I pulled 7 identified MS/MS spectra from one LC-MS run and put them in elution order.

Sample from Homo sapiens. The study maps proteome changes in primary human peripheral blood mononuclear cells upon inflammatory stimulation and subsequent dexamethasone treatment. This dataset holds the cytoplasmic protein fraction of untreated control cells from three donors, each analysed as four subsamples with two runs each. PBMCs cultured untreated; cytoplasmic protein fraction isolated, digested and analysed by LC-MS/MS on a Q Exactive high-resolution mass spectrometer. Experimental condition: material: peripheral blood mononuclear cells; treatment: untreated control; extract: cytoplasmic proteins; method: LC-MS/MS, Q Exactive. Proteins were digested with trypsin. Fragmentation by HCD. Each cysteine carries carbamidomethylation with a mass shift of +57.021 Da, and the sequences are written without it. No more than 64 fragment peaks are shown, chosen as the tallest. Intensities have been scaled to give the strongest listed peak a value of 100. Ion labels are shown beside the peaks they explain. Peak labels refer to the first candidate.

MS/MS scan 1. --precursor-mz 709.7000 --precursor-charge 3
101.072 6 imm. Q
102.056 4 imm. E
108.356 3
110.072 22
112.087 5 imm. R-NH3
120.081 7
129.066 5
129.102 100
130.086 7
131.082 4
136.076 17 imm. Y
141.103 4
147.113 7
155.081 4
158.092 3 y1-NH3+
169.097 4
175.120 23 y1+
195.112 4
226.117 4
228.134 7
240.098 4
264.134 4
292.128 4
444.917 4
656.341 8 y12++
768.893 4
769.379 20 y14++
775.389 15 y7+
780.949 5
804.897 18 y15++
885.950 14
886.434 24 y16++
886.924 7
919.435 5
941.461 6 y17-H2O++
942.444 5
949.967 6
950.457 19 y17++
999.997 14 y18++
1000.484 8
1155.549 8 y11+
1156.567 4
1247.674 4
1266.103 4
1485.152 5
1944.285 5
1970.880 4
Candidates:
- KVQYAPERPGPQ[Deamidated]PTAETTR: 99%
Mass error: +1.2 ppm | Protein: Beta-arrestin-1 (ARRB1, P49407)

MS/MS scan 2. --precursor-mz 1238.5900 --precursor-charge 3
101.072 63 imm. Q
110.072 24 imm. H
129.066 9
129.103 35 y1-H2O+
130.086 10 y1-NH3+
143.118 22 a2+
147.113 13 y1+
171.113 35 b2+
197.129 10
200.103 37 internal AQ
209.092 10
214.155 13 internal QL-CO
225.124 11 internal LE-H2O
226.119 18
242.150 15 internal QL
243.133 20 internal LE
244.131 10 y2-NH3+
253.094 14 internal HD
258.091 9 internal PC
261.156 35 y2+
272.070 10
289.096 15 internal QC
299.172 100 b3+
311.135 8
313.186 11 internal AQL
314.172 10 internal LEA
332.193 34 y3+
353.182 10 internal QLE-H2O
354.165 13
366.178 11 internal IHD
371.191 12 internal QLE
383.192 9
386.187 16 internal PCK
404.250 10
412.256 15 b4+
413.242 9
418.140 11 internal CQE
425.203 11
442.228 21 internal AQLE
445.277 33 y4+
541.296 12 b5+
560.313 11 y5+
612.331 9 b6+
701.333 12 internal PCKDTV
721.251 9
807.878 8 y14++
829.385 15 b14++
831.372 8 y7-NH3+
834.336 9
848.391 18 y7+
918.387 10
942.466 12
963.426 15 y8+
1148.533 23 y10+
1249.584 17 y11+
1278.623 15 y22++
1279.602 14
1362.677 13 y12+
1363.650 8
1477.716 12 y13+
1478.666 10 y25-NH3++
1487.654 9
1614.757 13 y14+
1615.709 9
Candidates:
- VAQLEAQCQEPCKDTVQIHDITGKDCQDIANK selected as M+1: 85%
Protein: Fibrinogen gamma chain (FGG, P02679)

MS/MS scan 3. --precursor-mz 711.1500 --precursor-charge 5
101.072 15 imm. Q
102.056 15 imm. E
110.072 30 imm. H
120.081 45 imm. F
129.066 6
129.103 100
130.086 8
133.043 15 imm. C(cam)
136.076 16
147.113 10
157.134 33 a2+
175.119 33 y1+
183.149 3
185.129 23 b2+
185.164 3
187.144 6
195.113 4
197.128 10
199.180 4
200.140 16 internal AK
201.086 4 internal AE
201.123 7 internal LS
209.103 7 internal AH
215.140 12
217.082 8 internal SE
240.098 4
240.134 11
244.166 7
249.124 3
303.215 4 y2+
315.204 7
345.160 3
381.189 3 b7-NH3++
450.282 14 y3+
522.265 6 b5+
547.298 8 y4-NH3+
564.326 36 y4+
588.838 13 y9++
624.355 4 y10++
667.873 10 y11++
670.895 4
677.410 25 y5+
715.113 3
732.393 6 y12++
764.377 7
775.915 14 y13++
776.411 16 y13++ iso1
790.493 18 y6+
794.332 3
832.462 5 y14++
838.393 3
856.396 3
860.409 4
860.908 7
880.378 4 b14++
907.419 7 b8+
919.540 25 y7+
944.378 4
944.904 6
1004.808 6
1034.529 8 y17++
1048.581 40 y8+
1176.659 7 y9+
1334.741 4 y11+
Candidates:
- LAEAHQQECCQKFEQLSESAKEELINFKR selected as M+1: 90%
Protein: Sorting nexin-5 (SNX5, Q9Y5X3)

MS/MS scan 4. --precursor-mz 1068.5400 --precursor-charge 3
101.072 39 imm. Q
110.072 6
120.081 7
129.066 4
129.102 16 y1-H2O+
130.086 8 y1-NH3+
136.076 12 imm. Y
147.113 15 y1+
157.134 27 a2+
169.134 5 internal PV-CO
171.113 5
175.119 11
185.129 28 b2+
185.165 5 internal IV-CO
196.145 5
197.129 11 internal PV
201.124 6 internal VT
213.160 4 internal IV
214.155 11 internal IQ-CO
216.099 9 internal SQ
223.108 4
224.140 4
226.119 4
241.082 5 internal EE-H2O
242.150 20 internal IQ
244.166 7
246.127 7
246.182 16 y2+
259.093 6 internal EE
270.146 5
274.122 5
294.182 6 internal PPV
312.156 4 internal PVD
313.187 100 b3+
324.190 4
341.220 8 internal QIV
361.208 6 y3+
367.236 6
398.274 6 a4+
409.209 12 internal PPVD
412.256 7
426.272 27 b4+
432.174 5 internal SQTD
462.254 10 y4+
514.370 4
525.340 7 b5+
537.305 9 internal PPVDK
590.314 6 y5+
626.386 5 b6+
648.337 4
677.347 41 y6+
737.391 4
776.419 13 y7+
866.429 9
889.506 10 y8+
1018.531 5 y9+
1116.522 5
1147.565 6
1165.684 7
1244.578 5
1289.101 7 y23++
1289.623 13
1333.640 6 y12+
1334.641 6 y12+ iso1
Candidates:
- AIQIVTPPVDKEAESYQGEEELVSQTDVK selected as M+1: 90%
Protein: Caspase-10 (CASP10, Q92851)

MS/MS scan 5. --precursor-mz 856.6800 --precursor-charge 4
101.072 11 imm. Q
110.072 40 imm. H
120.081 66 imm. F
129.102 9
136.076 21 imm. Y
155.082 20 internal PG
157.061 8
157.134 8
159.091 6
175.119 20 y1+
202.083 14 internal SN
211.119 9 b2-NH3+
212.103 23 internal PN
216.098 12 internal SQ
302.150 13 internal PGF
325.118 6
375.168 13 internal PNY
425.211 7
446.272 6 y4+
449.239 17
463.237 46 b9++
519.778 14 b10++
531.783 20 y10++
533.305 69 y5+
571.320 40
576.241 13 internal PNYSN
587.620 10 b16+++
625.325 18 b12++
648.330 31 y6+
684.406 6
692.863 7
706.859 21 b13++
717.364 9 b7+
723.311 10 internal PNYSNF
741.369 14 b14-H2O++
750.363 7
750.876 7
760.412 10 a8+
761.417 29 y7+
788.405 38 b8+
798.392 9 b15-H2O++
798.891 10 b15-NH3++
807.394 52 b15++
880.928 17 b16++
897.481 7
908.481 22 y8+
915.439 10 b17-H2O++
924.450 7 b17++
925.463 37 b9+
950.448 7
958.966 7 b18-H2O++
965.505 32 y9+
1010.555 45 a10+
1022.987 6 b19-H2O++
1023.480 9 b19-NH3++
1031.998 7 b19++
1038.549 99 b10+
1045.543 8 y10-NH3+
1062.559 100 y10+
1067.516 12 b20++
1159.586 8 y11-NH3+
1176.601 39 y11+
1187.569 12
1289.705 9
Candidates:
- ARPASSFAHIPNYSNFSSQAINPGFLDSGTIR selected as M+1: 90%
Protein: Tyrosine-protein kinase Fgr (FGR, P09769)

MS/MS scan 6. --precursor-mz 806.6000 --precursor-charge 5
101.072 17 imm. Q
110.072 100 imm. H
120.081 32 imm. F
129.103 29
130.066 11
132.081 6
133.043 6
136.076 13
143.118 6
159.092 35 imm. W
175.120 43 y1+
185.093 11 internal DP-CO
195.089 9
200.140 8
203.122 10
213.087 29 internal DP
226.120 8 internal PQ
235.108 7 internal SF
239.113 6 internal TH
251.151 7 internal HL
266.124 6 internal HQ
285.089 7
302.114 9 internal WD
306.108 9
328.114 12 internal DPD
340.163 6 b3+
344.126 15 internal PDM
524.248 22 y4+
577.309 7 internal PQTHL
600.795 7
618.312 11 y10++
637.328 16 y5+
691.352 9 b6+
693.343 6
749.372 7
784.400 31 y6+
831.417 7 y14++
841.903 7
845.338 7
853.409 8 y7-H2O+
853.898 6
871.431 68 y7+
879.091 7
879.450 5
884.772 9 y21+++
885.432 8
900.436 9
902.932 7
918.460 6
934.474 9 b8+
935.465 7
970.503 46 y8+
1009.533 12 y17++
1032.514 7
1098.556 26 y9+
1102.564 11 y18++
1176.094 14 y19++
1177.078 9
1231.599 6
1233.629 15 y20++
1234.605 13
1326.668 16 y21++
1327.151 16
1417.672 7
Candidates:
- NPQTHLKDPDMVWDFWSLRPESLHQVSFLFSDR selected as M+1: 85%
Protein: Catalase (CAT, P04040)

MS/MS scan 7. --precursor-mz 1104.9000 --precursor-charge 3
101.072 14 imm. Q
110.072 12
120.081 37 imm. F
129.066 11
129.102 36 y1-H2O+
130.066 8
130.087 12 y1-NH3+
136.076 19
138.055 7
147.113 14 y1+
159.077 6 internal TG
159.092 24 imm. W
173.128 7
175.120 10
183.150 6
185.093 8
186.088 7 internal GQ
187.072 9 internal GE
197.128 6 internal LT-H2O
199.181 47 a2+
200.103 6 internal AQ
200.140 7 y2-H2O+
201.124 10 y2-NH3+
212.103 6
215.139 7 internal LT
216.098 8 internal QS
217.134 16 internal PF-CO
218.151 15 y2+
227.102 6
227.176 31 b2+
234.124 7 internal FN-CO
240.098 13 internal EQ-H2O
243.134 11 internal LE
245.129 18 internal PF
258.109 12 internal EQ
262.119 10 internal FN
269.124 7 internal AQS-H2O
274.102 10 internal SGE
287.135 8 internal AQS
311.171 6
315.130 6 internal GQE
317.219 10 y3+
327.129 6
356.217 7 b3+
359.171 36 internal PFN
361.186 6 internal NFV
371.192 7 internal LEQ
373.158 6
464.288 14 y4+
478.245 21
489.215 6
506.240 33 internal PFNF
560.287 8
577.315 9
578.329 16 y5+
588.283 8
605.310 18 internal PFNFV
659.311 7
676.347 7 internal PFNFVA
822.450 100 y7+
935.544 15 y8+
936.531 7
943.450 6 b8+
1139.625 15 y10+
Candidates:
- ILEQSGEWWKAQSLTTGQEGFIPFNFVAK selected as M+1: 90%
Protein: Tyrosine-protein kinase Lck (LCK, P06239)